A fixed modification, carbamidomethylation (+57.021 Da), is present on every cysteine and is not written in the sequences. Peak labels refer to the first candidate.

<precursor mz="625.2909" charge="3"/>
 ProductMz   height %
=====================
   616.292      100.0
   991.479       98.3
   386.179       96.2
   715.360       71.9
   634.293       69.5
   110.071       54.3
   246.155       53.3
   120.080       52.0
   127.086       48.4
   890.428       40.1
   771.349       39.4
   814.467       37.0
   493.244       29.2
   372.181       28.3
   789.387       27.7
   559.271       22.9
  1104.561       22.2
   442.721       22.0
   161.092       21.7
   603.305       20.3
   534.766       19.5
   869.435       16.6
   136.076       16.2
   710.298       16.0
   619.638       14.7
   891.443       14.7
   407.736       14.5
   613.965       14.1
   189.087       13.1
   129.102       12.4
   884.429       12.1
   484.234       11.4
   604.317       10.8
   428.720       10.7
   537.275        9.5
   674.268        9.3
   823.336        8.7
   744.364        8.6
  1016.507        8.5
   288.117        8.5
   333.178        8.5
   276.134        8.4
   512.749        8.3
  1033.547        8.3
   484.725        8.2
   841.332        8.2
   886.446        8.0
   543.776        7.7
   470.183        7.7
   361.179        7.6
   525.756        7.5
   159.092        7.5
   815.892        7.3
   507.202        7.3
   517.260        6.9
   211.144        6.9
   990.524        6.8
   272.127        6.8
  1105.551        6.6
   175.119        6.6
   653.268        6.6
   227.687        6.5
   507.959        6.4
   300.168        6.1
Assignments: 333.178 y3; 559.271 y5; 616.292 y6; 715.360 y7; 886.446 y8; 1033.547 y9; 517.260 y9^2; 189.087 b2; 361.179 b4; 710.298 b7; 841.332 b8; 771.349 b14^2; 129.102 y1-H2O; 869.435 y8-NH3; 1016.507 y9-NH3; 272.127 b3-H2O; 823.336 b8-H2O; 161.092 a2; 288.117 internal-TAD; 120.080 imm F; 136.076 imm Y
Sequence: TSTADYAMFK[+43.0058]VGPEADK, strong, 90%
Mods: carbamylation on K10
Calculated mass: 1872.8564 Da
Mass error: -2.9 ppm
Bonds covered: 9 of 16
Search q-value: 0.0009
Taxon: Homo sapiens
Observed mass: 1872.851 Da
Order not fixed by the main ion series: T1-S2, T3-A4, D5-A7, P13-E14, A15-K17

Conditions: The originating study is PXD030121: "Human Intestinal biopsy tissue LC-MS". Sampled organism(s): Homo sapiens. Sample details: material: colon biopsy tissue; clinical group: severe ulcerative colitis; treatment: none (no infliximab history). For digestion, trypsin was used. Acquisition details: instrument Orbitrap Exploris 480, fragmentation HCD.